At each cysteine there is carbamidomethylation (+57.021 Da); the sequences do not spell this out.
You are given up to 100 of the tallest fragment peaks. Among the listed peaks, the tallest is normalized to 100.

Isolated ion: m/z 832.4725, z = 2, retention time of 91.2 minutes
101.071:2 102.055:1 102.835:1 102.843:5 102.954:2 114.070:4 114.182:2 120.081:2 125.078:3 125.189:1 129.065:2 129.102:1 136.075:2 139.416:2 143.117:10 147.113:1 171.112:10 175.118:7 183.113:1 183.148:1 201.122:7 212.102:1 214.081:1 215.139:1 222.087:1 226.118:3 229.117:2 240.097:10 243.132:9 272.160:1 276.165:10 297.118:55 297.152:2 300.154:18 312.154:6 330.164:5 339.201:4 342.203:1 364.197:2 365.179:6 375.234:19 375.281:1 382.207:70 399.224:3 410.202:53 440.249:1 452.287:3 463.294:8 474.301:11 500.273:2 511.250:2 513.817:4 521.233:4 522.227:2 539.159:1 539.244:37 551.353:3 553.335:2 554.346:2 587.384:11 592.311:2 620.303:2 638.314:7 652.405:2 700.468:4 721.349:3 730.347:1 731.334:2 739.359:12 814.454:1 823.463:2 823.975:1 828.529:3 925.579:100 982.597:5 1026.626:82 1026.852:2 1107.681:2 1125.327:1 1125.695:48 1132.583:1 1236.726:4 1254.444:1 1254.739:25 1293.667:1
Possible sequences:
- [-17.0265]-QQGLEVTPQILVVTR	0.99
Taxon: Marchantia polymorpha | Measured neutral mass: 1662.930 Da | Order taken from the database: Q1-Q2
Fragment assignments:
ion	m/z
y1+	175.118
y2+	276.165
y3+	375.234
y4+	474.301
y5+	587.384
y6+	700.468
y7+	828.529
y8+	925.579
y8++	463.294
y9+	1026.626
y9++	513.817
y10+	1125.695
y11+	1254.739
b2+	240.097
b3+	297.118
b4+	410.202
b5+	539.244
b6+	638.314
b7+	739.359
y10-H2O+	1107.681
y10-H2O++	554.346
y11-H2O+	1236.726
b2-H2O+	222.087
b5-H2O+	521.233
b6-H2O+	620.303
b7-H2O+	721.349
a2+	212.102
a4+	382.207
a5+	511.250
prec-H2O++	823.463
GL-CO internal	143.117
GL internal	171.112
VT-H2O internal	183.113
VT internal	201.122
LE-CO internal	215.139
PQ internal	226.118
EV internal	229.117
LE internal	243.132
GLE internal	300.154
EVT-H2O internal	312.154
EVT internal	330.164
PQI internal	339.201
LEV internal	342.203
GLEV internal	399.224
TPQI internal	440.249
PQIL internal	452.287
PQILV internal	551.353
immonium Q	101.071
immonium E	102.055

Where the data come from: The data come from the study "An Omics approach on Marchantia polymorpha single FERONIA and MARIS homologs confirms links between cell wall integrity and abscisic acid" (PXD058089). Taxon: Marchantia polymorpha. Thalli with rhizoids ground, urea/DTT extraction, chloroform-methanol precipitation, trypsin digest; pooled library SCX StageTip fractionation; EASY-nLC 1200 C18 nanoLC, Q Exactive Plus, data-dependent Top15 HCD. Sample conditions: run type: fraction series; material: thallus with rhizoids; pooled conditions: Tak-1, Tak-2, Mpfer-1, Mpmri-1; extract: strong cation exchange fractionation; fraction: SCX fraction 6. Enzyme used for proteolysis: trypsin. Note that the data were acquired on Q Exactive Plus with HCD fragmentation.